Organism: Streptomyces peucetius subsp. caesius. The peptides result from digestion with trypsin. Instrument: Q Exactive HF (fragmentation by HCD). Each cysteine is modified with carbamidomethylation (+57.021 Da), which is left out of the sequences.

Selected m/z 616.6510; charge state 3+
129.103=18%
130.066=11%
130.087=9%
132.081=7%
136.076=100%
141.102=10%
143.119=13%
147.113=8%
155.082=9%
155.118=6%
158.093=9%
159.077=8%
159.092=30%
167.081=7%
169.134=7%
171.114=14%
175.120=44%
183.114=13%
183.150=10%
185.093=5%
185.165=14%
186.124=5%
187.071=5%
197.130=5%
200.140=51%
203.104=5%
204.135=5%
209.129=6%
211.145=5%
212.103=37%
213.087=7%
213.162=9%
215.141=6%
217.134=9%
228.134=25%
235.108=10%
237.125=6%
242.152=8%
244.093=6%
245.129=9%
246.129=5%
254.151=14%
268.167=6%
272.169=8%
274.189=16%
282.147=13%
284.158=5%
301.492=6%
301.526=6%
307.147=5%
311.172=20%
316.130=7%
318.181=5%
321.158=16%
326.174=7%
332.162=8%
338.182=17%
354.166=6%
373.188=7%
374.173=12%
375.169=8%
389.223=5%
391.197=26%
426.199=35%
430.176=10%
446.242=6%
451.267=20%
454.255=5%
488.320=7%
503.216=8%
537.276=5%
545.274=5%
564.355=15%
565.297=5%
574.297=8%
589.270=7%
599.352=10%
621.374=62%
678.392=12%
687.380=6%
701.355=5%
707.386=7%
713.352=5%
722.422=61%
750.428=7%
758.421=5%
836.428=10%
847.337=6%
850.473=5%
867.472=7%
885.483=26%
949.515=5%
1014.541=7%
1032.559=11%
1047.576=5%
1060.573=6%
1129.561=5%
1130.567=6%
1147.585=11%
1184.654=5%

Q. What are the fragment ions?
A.
175.120 y1
338.182 y2
451.267 y3
564.355 y4
621.374 y5
722.422 y6
885.483 y7
1032.559 y8
1147.585 y9
574.297 y9^2
228.134 b2
391.197 b3
701.355 b6
158.093 y1-17
321.158 y2-17
867.472 y7-18
1014.541 y8-18
1129.561 y9-18
1130.567 y9-17
565.297 y9-18^2
373.188 b3-18
374.173 b3-17
200.140 a2
143.119 int. GL-28
159.077 int. TG
171.114 int. GL
212.103 int. PN
311.172 int. PNV
375.169 int. YPN
426.199 int. PNVD
136.076 immonium Y

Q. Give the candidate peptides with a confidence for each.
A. NLYPNVDFYTGLIYR (0.99)

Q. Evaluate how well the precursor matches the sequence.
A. The calculated m/z comes out at 616.6491, for an error of +3.1 ppm.

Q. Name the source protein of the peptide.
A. Citrate synthase (OGH68_12335, A0ABY6I8L1), residues 358 to 372.

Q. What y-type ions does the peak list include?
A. y1, y2, y3, y4, y5, y6, y7, y8 and y9.

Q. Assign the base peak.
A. The ion immonium Y accounts for m/z 136.076: the immonium ion of tyrosine.